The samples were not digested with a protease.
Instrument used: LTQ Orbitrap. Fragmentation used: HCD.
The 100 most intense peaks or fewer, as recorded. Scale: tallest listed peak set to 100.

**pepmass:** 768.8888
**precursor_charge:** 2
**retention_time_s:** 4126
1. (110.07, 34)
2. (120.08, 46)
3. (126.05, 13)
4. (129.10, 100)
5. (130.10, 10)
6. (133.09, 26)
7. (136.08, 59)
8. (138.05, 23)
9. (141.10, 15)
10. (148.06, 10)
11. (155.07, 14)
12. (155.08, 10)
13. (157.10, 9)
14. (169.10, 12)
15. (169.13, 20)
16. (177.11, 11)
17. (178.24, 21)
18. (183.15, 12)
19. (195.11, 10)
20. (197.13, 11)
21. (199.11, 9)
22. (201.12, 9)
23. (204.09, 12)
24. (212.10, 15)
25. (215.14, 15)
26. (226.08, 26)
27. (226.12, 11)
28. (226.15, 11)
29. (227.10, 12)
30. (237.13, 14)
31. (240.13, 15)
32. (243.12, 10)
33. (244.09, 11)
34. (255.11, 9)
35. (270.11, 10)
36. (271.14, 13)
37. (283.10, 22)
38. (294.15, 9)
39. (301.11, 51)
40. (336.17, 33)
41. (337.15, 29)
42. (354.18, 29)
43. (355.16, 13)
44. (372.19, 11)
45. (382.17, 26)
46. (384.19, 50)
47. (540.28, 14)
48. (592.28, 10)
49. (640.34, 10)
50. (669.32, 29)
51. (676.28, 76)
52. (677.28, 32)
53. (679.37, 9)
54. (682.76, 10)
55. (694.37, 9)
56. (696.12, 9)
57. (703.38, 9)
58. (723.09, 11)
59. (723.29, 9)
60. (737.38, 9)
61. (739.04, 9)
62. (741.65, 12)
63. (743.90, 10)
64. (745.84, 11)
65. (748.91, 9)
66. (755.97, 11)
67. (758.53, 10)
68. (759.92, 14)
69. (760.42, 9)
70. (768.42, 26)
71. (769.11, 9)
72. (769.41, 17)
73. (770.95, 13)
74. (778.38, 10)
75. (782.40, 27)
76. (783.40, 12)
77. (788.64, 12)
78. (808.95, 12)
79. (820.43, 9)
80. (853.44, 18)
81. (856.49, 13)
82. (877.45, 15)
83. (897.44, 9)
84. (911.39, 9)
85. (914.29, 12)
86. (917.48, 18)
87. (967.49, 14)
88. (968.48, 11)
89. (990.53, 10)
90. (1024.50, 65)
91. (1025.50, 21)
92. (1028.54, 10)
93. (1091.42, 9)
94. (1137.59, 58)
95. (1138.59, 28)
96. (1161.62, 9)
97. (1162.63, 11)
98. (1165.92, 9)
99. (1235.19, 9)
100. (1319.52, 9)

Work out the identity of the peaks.
- H immonium, 110.07
- y1+, 148.06
- b2-H2O+, 226.08
- b2+, 244.09
- internal NGV, 271.14
- b3-H2O+, 283.10
- internal GVH, 294.15
- b3+, 301.11
- b4-H2O+, 382.17
- y3+, 384.19
- y5+, 540.28
- y6+, 669.32
- y7+, 782.40
- y7+ iso1, 783.40
- y8+, 853.44
- y9+, 967.49
- y9+ iso1, 968.48
- y10+, 1024.50
- y10+ iso1, 1025.50
- y11+, 1137.59
- y11+ iso1, 1138.59

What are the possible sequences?
ENGVLGNALEGVHVE - 0.99